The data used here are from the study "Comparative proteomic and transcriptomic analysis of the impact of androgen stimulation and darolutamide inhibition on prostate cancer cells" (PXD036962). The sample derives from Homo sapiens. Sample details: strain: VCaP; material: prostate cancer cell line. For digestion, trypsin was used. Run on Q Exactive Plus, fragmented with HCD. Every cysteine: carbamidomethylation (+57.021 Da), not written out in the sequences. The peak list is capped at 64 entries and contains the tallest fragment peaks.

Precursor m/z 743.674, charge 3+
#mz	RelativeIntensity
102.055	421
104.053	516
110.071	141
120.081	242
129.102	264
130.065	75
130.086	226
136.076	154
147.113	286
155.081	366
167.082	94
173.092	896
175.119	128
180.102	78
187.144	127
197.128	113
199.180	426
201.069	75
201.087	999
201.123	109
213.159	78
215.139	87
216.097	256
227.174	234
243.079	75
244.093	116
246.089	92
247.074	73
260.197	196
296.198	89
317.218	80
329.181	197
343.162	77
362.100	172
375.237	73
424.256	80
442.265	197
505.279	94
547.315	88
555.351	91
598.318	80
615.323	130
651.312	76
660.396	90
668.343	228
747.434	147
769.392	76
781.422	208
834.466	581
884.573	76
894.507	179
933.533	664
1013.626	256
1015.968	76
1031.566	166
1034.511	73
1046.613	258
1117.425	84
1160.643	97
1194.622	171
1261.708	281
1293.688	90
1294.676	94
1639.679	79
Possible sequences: {"AEMDDMNEVYHLLYNMLK": "confident, 99%"}
Modified residues: none; Intensity explained: 45%; Cleavages seen: 10 of 17; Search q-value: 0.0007; From protein: Protein diaphanous homolog 2 (DIAPH2, O60879); Position in protein: 400-417; Organism: Homo sapiens
Interpreted peaks: 147.113 [y1], 260.197 [y2], 505.279 [y4], 668.343 [y5], 781.422 [y6], 894.507 [y7], 1031.566 [y8], 1194.622 [y9], 1293.688 [y10], 201.087 [b2], 129.102 [y1-H2O], 130.086 [y1-NH3], 651.312 [y5-NH3], 173.092 [a2], 343.162 [int NEV], 362.100 [int MDD], 102.055 [Imm-E], 104.053 [Imm-M], 110.071 [Imm-H], 136.076 [Imm-Y]